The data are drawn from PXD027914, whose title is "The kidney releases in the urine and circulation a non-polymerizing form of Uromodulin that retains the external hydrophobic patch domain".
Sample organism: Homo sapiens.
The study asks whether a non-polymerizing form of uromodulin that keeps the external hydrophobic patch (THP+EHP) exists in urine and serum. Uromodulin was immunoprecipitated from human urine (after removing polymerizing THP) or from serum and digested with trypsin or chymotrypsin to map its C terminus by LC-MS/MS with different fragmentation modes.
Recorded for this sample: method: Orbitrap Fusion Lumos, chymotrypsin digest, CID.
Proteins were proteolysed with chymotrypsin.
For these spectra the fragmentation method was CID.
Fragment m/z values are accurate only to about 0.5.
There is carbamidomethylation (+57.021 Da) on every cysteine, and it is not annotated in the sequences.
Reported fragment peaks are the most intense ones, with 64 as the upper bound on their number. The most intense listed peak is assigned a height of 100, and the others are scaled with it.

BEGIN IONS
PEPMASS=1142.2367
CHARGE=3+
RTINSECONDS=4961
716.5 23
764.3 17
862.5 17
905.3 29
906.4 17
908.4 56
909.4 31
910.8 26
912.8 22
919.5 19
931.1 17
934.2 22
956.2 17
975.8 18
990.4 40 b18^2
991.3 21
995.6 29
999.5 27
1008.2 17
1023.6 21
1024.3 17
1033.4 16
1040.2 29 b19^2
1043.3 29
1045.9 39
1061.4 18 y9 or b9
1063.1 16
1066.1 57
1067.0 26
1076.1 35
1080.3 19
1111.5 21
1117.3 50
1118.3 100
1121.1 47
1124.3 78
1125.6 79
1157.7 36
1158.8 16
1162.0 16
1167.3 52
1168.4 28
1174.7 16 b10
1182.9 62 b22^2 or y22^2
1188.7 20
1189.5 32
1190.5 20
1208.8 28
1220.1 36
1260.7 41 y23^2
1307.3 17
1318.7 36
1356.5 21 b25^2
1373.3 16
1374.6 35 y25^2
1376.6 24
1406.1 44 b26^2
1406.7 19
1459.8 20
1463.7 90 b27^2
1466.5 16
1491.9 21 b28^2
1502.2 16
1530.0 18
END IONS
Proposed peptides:
1. AFTQKTIDRLAGKPTHVN[+0.9840]VSVVM[+15.9949]AEVDGTCY - low
2. AFTQ[+0.9840]KTIDRLAGKPTHVNVSVVM[+15.9949]AEVDGTCY - very low